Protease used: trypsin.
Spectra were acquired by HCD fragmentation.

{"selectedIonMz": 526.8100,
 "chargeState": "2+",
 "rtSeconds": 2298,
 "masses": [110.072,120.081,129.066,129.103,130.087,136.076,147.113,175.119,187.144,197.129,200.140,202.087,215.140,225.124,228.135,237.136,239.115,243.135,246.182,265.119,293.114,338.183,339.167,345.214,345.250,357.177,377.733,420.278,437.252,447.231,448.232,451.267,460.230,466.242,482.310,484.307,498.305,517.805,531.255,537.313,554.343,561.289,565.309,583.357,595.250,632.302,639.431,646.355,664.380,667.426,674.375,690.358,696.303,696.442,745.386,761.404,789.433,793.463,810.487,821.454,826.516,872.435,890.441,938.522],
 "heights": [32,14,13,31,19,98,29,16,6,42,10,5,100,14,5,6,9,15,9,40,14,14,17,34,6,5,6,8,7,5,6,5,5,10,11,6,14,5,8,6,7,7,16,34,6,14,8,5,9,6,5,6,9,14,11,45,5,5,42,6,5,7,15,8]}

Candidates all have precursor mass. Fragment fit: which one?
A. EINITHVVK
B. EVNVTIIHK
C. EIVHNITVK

Selected: A, EINITHVVK.

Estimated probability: 0.99
Interpreted peaks: 147.113 y1 +K, 246.182 y2 +V, 345.250 y3 +V, 482.310 y4 +H, 583.357 y5 +T, 696.442 y6 +I, 810.487 y7 +N, 243.135 b2 +EI, 357.177 b3 +N, 129.103 y1-H2O, 130.087 y1-NH3, 793.463 y7-NH3, 225.124 b2-H2O, 339.167 b3-H2O, 690.358 b6-H2O, 789.433 b7-H2O, 215.140 a2, 517.805 precursor-H2O^2, 338.183 int(THV), 437.252 int(THVV), 451.267 int(ITHV), 466.242 int(NITH), 110.072 H immonium
Another precursor seems to contribute: YESLTDPTK, charge 2, m/z 527.26; its peaks: 293.114 b2, 345.214 y3, 561.289 y5, 674.375 y6, 761.404 y7